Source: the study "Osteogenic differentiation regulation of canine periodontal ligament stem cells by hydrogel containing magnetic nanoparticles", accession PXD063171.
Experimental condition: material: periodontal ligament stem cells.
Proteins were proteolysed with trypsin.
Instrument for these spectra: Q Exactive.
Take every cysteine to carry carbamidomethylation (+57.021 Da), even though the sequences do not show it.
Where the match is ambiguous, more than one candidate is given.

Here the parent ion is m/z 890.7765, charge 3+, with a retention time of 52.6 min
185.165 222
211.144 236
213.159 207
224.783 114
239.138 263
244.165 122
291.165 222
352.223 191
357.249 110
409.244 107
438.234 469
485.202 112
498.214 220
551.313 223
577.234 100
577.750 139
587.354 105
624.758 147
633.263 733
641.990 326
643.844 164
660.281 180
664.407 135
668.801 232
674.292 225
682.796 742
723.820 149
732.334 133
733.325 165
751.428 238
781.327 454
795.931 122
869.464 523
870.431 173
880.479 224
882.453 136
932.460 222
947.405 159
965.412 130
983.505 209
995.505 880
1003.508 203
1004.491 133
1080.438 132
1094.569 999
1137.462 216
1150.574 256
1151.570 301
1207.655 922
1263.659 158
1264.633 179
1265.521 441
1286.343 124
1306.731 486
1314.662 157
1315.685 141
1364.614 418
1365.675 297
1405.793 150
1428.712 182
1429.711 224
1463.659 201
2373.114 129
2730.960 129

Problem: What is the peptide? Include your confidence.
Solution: {"SCLHPGEPSN(+0.98)GQVVLVDESLLFGSK": "99%"}

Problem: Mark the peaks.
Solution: y10 1094.569 | y11 1207.655 | y9 995.505 | b13++ 682.796 | b12++ 633.263 | y12 1306.731 | y4 438.234 | b7 781.327 | b12 1265.521 | y7 751.428 | b13-NH3++ 674.292 | y8 880.479 | y5 551.313 | internal VL-CO 185.165 | y3 291.165 | b4 498.214 | b11 1137.462 | internal VL 213.159 | b14 1463.659 | b9-H2O 947.405 | y13 1405.793 | b14-NH3++ 723.820 | b12-NH3++ 624.758 | y6 664.407 | b14++ 732.334 | b10 1080.438 | b9 965.412 | y15++ 795.931 | internal PSN(+0.98)GQ 485.202